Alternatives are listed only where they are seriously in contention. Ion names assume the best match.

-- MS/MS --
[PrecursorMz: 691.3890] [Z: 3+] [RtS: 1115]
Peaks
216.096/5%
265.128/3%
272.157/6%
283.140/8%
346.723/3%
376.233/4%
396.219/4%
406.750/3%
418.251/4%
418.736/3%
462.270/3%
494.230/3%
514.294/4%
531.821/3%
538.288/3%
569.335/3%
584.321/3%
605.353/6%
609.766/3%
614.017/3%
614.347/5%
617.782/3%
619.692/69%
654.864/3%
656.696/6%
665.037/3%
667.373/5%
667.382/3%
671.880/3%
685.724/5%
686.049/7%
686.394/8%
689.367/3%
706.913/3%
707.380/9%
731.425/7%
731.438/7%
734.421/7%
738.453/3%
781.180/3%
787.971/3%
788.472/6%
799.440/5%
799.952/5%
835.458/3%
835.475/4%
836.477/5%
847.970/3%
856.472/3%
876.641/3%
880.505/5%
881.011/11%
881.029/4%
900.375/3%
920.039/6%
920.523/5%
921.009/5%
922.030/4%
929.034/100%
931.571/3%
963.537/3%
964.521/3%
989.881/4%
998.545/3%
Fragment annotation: 707.380 y6, 835.475 y7 +K, 667.382 y12++, 731.425 y13++ +K, 787.971 y14++ +L, 880.505 y16++ +GQ, 929.034 y17++ +P, 619.692 y17+++, 216.096 b2 +SQ, 963.537 b18++, 689.367 y6-H2O, 920.039 y17-H2O++, 920.523 y17-NH3++, 685.724 p-NH3+++, 283.140 int QPG, 836.477 y7 isotope
Peptide call: SQPGQLKTIGQVKSQTMLK
Reliability: fairly confident
Molecular formula: C89H158N26O28S; Precursor mass error: -0.4 ppm; Matched intensity: 55%; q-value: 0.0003; From protein: Seminal vesicle secretory protein 3A (Svs3a, F2Z472); Position in protein: 132-150; Protein's organism: Mus musculus; Measured neutral mass: 2071.145 Da; Residues whose order the peaks leave open: S1-Q2, G4-Q5, T8-V12, S14-L18

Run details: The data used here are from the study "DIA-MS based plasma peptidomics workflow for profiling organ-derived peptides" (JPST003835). Species of origin: Mus musculus. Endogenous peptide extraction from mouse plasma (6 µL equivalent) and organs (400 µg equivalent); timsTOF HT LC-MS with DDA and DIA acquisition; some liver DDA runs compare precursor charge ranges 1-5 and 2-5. Experimental condition: material: muscle; extract: endogenous peptide extract. Data were acquired on peptides that had not been treated with a protease. What were the spectra measured on? timsTOF HT.